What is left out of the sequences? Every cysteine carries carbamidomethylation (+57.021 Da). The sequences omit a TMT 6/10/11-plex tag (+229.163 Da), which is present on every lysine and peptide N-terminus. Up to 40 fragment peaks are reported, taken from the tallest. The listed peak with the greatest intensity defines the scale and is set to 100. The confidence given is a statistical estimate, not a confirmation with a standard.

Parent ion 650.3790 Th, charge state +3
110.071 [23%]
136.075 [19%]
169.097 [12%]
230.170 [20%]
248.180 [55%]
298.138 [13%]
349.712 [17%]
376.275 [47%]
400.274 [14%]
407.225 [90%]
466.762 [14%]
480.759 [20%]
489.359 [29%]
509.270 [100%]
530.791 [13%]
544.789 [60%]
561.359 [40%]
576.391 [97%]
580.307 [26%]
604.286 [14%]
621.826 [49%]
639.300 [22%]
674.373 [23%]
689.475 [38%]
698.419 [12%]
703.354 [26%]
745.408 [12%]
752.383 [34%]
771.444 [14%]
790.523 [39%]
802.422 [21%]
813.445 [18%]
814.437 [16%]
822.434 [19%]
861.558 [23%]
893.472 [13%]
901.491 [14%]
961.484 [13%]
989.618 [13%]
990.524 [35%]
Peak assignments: 110.071 imm. H | 230.170 tag ion | 349.712 b4²⁺ | 376.275 y1 | 407.225 b5²⁺ | 480.759 b6²⁺ | 489.359 y2 | 509.270 b7²⁺ | 544.789 b8²⁺ | 561.359 b3 | 576.391 y3 | 580.307 b9²⁺ | 621.826 b10-H2O²⁺ | 689.475 y4 | 698.419 b4 | 790.523 y5 | 813.445 b5 | 861.558 y6 | 989.618 y8
Candidate sequences:
- LFAHDFGAATISIK (near certain)
Mods: only the fixed ones | Molecular formula: C86[13C]8H147N19[15N]2O23 | Intensity explained: 65% | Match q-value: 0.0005 | From protein: Secreted protein (CTHT_0049140, G0SB73) | Protein positions: 228-241 | Order taken from the database: L1-A3
Probably mixed in: MLAEASEPAYLEEIR [z=3] - 674.373 b4 | 745.408 b5 | 822.434 y6 | 893.472 y7 | 961.484 b7 | 990.524 y8

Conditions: Derived from Thermochaetoides thermophila. The sample: strain: CGMCC 3.17990; material: mycelium; medium: CCM medium; time: 3 days growth; temperature: 30, 50 and 55 °C mixed in one TMT set; fraction: 5. Proteins were subjected to digestion with trypsin. The peptide ions were fragmented by HCD; the mass spectrometer was Q Exactive Plus.